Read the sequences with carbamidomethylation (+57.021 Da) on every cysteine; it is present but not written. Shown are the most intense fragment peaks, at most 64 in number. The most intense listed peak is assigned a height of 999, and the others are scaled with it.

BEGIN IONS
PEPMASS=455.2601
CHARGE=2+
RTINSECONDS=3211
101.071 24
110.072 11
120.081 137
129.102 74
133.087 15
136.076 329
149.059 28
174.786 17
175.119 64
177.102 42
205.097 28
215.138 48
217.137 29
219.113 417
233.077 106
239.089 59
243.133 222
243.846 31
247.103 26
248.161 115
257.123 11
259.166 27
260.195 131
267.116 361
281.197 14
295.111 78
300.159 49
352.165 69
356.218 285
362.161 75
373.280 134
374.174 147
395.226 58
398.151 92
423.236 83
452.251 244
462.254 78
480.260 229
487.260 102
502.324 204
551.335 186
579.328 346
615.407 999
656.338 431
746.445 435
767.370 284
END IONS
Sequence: YMLELLK (0.99)
Elemental formula: C43H72N8O11S; Precursor mass error: +1.7 ppm; Residues the ladder does not order: L6-K7
Assigned peaks: y2 260.195; y3 373.280; y4 502.324; y5 615.407; y6 746.445; b2 295.111; y1-H2O 129.102; a2 267.116; int(LEL) 356.218; int(MLE) 374.174; int(MLEL) 487.260; immonium Y 136.076

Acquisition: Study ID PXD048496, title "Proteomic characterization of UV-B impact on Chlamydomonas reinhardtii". The sample was obtained from Chlamydomonas reinhardtii. The sample: material: cells, membrane-enriched pellet; treatment: UV-B; time: 16 h; medium: High Salt Medium. Proteins were cut into peptides with trypsin. The instrument used was Q Exactive HF.